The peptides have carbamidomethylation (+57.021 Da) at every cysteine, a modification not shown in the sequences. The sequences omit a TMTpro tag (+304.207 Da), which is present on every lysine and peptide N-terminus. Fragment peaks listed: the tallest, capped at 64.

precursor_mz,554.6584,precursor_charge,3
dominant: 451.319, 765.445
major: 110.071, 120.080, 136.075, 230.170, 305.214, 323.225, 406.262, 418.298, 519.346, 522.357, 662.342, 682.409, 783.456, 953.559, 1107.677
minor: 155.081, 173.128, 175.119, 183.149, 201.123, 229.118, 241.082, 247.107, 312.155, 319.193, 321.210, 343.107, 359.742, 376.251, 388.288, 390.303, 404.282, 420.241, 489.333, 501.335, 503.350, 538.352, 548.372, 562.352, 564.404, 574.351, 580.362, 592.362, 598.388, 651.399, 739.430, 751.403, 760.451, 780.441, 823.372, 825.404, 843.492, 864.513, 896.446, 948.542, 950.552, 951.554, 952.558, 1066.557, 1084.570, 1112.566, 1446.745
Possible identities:
1) TIYTVEEAK (prob. 0.99)
Mods: only the fixed ones
Chemical formula: C63[13C]14H126N12[15N]4O23
Precursor neutral mass: 1660.953 Da
Fragment ions:
m/z 451.319: y1
m/z 765.445: b4-H2O
m/z 136.075: immonium Y
m/z 519.346: b2
m/z 305.214: whole tag
m/z 783.456: b4
m/z 522.357: y2
m/z 682.409: b3
m/z 406.262: b1
m/z 651.399: y3
m/z 780.441: y4
m/z 201.123: int TV
m/z 173.128: int TV-CO
m/z 501.335: b2-H2O
m/z 229.118: int VE
m/z 864.513: b5-H2O

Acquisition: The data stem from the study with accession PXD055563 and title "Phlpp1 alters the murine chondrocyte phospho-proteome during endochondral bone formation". Sample from Mus musculus. The sample: material: chondrocytes; extract: total protein (unenriched); fraction: 03. Proteolysis was carried out with trypsin. Source instrument: Orbitrap Fusion Lumos.